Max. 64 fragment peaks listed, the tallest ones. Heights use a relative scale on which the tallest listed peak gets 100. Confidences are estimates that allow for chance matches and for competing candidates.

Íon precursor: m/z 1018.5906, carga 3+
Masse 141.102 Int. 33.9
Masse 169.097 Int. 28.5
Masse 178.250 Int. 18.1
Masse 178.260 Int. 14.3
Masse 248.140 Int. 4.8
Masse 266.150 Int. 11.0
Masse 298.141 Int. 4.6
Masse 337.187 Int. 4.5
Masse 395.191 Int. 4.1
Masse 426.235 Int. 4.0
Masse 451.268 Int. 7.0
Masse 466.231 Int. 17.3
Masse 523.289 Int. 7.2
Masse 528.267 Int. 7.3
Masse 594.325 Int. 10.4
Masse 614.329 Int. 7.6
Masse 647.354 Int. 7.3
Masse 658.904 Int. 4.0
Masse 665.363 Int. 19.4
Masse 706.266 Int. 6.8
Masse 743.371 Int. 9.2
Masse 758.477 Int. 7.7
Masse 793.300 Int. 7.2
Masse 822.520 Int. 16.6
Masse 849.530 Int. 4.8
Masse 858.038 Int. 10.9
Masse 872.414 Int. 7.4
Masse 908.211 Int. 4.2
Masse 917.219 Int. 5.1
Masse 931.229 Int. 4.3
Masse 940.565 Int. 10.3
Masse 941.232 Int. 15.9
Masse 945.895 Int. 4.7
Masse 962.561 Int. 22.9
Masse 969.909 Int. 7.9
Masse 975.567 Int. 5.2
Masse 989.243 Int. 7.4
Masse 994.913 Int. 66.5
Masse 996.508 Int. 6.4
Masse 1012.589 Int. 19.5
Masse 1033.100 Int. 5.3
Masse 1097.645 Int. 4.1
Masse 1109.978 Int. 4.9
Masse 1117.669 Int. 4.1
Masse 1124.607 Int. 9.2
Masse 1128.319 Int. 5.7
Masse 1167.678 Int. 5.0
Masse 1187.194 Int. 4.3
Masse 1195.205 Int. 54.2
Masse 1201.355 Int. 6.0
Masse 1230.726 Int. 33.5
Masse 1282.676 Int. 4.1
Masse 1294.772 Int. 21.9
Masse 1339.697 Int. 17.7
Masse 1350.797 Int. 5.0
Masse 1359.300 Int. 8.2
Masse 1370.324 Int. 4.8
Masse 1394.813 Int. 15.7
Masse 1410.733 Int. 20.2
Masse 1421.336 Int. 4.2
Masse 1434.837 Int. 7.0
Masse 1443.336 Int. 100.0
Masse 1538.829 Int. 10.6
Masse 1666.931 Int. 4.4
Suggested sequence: APPAEKAPVKKKAAKKAGGTPRKASGPPVSE - very high, 99%
PTMs: none | Chemical formula: C135H233N41O39 | Matched intensity: 77% | Cleavages seen: 17 of 30 | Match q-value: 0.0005 | Protein: Histone H1.2 (H1-2, P16403) | Taxon: Homo sapiens | Neutral mass: 3052.750 Da | Residues the ladder does not order: P8-K10, K12-A13, G19-T20, P21-G26, P27-E31
Interpreted peaks:
528.267: y5+
1124.607: y11+
1282.676: y13+
1339.697: y14+
1410.733: y15+
1538.829: y16+
1666.931: y17+
1033.100: y21++
1195.205: y24++
1230.726: y25++
1294.772: y26++
1359.300: y27++
1394.813: y28++
1443.336: y29++
962.561: y29+++
994.913: y30+++
169.097: b2+
266.150: b3+
337.187: b4+
466.231: b5+
594.325: b6+
665.363: b7+
1117.669: b11+
658.904: b13++
758.477: b15++
822.520: b16++
858.038: b17++
1434.837: y29-NH3++
248.140: b3-H2O+
647.354: b7-H2O+
849.530: b17-NH3++
141.102: a2+
1012.589: p-H2O+++
298.141: int. PAE
395.191: int. PPAE
426.235: int. PAEK
523.289: int. PPAEK

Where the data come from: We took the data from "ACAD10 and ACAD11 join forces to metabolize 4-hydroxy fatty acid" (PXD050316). The analysed material came from Homo sapiens. Recorded for this sample: material: cell lysate affinity pull-down; extract: anti-HA pull-down. The peptides result from digestion with Glu-C. Setup: Orbitrap Fusion Lumos, HCD.